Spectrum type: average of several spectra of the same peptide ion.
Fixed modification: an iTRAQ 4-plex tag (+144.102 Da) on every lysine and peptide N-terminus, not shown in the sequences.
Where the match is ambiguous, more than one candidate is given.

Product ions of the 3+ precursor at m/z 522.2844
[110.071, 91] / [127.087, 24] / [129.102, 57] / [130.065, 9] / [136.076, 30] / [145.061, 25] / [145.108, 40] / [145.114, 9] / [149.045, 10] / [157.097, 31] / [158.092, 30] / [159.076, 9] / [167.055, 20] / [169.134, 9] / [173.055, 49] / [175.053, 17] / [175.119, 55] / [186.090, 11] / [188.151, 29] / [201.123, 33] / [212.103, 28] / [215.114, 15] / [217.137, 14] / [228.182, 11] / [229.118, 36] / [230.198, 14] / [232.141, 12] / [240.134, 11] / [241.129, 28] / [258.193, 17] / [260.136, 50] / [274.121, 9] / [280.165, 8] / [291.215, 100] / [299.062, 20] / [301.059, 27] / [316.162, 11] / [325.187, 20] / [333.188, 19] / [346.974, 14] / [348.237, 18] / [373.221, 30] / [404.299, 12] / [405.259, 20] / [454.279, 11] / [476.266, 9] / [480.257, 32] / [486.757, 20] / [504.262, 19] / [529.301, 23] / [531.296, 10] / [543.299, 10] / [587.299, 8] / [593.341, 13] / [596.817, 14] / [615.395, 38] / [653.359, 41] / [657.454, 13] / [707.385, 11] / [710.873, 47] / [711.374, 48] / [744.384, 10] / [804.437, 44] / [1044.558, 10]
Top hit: DLMTRPNIFTGR [99%]
Mods: only the fixed ones | Formula: C65[13C]3H113N20[15N]O19S | Monoisotopic mass: 1563.8313 Da | Explained intensity: 34% | Cleavages seen: 10 of 11
Peak annotations: 175.12 [y1], 260.14 [b1], 804.44 [y7], 653.36 [y11^2], 145.11 [cleaved tag], 480.26 [y4], 373.22 [b2], 158.09 [y1-NH3], 325.19 [int. PNI], 486.76 [b7^2], 504.26 [b3], 333.19 [y3], 215.11 [y2-NH3], 596.82 [y10^2], 593.34 [y5], 232.14 [y2], 707.39 [y6], 316.16 [y3-NH3], 1044.56 [y9-NH3], 744.38 [b5-NH3], 543.30 [b8^2], 531.30 [y9^2], 476.27 [a3], 587.30 [b4-H2O]

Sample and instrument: Origin (species): Plasmodium falciparum. MS/MS fragmentation: HCD.